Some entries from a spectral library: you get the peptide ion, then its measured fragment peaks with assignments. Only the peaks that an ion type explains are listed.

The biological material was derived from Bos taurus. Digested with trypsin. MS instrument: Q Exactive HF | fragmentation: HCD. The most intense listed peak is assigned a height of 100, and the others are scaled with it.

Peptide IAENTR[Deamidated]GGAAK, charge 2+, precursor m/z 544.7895
m/z=129.1024; intensity=20; assignment=y1-H2O
m/z=130.0857; intensity=9; assignment=y1-NH3
m/z=147.1130; intensity=32; assignment=y1
m/z=157.1338; intensity=93; assignment=a2
m/z=173.0916; intensity=15; assignment=internal AE-CO
m/z=185.1284; intensity=100; assignment=b2
m/z=201.0868; intensity=21; assignment=internal AE
m/z=218.1496; intensity=12; assignment=y2
m/z=314.1723; intensity=9; assignment=b3
m/z=346.2115; intensity=12; assignment=y4
m/z=403.2294; intensity=95; assignment=y5
m/z=560.3180; intensity=11; assignment=y6
m/z=644.3348; intensity=13; assignment=y7-NH3
m/z=661.3614; intensity=23; assignment=y7
m/z=758.3775; intensity=25; assignment=y8-NH3
m/z=775.4047; intensity=34; assignment=y8
m/z=887.4225; intensity=34; assignment=y9-NH3
m/z=904.4459; intensity=42; assignment=y9
m/z=958.4559; intensity=37; assignment=y10-NH3
m/z=975.4848; intensity=43; assignment=y10
Probability: 0.90